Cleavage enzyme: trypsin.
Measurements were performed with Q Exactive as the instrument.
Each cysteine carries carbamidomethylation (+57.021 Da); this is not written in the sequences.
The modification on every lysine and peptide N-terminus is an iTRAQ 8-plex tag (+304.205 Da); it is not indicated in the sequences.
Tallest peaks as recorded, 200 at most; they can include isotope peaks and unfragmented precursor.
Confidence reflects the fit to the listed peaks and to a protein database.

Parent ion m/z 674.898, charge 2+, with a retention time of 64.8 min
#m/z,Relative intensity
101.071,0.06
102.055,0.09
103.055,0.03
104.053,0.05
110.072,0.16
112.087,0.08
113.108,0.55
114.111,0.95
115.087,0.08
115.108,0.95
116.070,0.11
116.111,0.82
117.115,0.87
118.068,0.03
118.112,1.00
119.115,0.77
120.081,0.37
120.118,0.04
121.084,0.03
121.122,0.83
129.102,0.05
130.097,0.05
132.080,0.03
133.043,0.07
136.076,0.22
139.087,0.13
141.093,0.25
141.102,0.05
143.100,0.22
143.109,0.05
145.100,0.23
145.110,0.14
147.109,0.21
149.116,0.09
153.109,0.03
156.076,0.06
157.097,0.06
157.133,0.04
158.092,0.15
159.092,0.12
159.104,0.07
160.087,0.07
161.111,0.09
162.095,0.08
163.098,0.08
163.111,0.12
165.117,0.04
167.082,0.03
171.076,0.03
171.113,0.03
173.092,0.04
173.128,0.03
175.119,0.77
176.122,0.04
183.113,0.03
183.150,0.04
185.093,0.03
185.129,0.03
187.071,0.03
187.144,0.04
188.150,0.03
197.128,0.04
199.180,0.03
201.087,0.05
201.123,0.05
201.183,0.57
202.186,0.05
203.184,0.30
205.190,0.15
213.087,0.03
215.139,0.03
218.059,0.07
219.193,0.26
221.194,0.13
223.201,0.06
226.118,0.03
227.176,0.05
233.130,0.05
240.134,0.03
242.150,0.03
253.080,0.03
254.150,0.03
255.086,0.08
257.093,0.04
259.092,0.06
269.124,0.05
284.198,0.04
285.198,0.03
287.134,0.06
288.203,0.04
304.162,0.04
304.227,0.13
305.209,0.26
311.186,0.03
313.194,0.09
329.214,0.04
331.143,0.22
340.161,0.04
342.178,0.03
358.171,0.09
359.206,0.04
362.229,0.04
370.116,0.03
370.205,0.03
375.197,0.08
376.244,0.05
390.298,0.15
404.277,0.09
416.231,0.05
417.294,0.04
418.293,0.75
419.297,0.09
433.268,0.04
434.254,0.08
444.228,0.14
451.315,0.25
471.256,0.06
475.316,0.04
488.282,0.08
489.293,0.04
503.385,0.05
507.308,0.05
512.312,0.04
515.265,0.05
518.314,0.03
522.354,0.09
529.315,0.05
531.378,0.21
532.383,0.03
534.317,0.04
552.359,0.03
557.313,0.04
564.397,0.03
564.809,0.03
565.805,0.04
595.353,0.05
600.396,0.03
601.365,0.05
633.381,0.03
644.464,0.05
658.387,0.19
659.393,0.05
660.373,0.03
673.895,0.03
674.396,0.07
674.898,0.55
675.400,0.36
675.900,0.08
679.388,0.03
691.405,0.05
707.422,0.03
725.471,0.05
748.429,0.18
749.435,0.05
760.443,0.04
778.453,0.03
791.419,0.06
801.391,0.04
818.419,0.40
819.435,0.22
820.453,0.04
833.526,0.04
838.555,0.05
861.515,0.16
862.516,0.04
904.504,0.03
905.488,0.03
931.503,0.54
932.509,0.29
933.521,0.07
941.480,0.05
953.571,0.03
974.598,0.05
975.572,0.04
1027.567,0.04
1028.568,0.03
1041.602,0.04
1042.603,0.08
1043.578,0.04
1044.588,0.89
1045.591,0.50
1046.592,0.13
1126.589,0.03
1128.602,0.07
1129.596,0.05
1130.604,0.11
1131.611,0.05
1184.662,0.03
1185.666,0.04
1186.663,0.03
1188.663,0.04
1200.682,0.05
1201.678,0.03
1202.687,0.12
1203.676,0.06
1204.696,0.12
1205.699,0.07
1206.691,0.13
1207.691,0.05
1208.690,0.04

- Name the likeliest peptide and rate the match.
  {"LLCGLLAER": "99%"}

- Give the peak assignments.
  118.112 tag reporter, 114.111 tag reporter, 115.108 tag reporter, 117.115 tag reporter, 121.122 tag reporter, 116.111 tag reporter, 119.115 tag reporter, 175.119 y1, 418.293 b1, 113.108 tag reporter, 674.898 p 2+, 931.503 y8, 818.419 y7, 675.400 p 2+ iso1, 932.509 y8 iso1, 331.143 int(LCG), 531.378 b2, 658.387 y6, 748.429 b4, 861.515 b5, 158.092 y1-NH3, 390.298 a1, 444.228 int(LCGL), 419.297 b1 iso1, 358.171 y3-NH3, 102.055 Imm-E, 675.900 p 2+ iso2, 112.087 Imm-R-NH3, 375.197 y3, 488.282 y4, 133.043 Imm-C(cam), 287.134 y2-NH3, 471.256 y4-NH3, 659.393 y6 iso1, 691.405 b3, 503.385 a2, 601.365 y5, 974.598 b6, 749.435 b4 iso1, 833.526 a5, 801.391 y7-NH3, 862.516 b5 iso1, 304.162 y2, 284.198 int(GLL), 176.122 y1 iso1, 120.118 tag reporter, 532.383 b2 iso1

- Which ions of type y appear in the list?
  y1, y2, y3, y4, y5, y6, y7 and y8.

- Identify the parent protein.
  Macrophage migration inhibitory factor (MIF, P14174), residues 79 to 87.

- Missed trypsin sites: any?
  Zero missed sites.